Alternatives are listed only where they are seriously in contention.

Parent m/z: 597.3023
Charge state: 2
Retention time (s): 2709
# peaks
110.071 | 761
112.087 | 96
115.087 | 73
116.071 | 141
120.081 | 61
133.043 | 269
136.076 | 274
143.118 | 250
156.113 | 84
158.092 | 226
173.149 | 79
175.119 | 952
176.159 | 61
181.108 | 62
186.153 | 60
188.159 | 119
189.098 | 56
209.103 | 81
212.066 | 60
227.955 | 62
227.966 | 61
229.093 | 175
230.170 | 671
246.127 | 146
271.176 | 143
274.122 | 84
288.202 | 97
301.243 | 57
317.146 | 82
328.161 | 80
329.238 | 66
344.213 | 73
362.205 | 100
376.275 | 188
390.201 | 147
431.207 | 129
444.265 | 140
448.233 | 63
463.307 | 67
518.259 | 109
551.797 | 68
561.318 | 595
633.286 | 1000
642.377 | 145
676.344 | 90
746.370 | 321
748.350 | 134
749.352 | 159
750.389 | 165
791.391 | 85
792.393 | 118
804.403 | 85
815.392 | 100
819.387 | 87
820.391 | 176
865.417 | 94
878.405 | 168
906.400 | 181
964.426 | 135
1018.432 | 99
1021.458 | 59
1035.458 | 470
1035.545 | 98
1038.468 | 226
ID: [TMT6plex]-C[Carbamidomethyl]QDLC[Carbamidomethyl]LR
Conf.: high, 99%
Chemical formula: C45[13C]4H85N14[15N]O15S2
Mass error: +0.4 ppm
Share of listed intensity explained: 48%
Backbone bonds with an ion: 6 of 6
Source protein: No-mechanoreceptor potential A long isoform (nompA, Q9BMD5)
Protein positions: 67-73
Residues whose order the peaks leave open: none
Assignments: 112.09: immonium R-NH3, 133.04: immonium C(cam), 158.09: y(1)-NH3, 175.12: y(1), 230.17: whole tag, 271.18: y(2)-NH3, 288.20: y(2), 362.21: a(1), 390.20: b(1), 431.21: y(3)-NH3, 448.23: y(3), 518.26: b(2), 561.32: y(4), 633.29: b(3), 676.34: y(5), 746.37: b(4), 804.40: y(6), 878.41: a(5), 906.40: b(5)

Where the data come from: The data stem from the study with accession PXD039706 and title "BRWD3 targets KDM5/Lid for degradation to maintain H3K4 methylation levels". The sample was sourced from Drosophila melanogaster. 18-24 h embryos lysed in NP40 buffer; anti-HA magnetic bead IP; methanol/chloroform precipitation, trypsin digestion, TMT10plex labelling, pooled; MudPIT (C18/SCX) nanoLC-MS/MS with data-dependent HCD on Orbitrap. Recorded for this sample: material: embryos; time: 18-24 h after egg laying; extract: anti-HA immunoprecipitation; mixed conditions: BRWD3-HA IP and Oregon-R control IP, 3 replicates each. The protease used was trypsin. Acquisition details: instrument Orbitrap Fusion, fragmentation HCD.